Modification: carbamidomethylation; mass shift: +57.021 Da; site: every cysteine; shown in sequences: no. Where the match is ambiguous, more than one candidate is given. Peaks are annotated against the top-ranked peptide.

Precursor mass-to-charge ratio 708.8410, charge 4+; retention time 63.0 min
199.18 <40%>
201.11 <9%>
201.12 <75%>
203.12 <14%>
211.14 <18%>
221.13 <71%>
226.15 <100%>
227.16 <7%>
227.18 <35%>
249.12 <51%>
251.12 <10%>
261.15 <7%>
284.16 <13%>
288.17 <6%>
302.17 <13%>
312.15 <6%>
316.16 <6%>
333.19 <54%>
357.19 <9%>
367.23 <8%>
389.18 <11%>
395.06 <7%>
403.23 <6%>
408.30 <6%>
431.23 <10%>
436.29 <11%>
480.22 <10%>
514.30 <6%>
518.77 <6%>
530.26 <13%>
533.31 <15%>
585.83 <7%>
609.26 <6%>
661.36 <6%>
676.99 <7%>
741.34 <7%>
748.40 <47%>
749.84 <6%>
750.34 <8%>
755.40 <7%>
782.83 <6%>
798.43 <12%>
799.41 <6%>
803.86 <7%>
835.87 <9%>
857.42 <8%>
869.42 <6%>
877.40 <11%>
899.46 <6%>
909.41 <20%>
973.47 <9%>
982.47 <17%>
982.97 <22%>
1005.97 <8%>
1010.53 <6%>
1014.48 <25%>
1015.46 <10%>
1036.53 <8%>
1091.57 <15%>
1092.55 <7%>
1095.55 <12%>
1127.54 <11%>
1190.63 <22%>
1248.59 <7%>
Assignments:
201.12 b2
284.16 b3-H2O
302.17 b3
316.16 y2-NH3
333.19 y2
357.19 MPK internal
431.23 b4-H2O
436.29 PKPI internal
518.77 y8++
530.26 PIFGD internal
533.31 y4
661.36 y5
741.34 y13-NH3++
749.84 y13++
750.34 y13++ isotope
798.43 y6
803.86 y15-CH4SO++
835.87 y15++
877.40 y16-CH4SO++
899.46 y7
909.41 y16++
982.47 y18-CH4SO++
982.97 y18-CH4SO++ isotope
1005.97 y18-NH3++
1014.48 y18++
1036.53 y8
Peptide matches: {"TVTFMPKPIFGDNGSGM[Oxidation]HTHQSIWK": "near certain, 99%"}
Precursor mass error: -6.2 ppm; Explained intensity: 39%; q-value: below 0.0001; Protein: Glutamine synthetase (glnA, A0A0K2G9R8); Location: 251-275; Order not fixed by the main ion series: T1-V2, F4-K7, P8-I9, G11-D12, N13-M17, S22-I23, W24-K25

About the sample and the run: The origin of the sample is Nitrospira moscoviensis. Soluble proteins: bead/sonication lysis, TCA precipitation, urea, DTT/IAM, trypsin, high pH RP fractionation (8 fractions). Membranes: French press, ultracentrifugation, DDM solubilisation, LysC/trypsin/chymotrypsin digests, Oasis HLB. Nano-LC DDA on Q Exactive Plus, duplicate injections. The protein sample was treated with trypsin for digestion.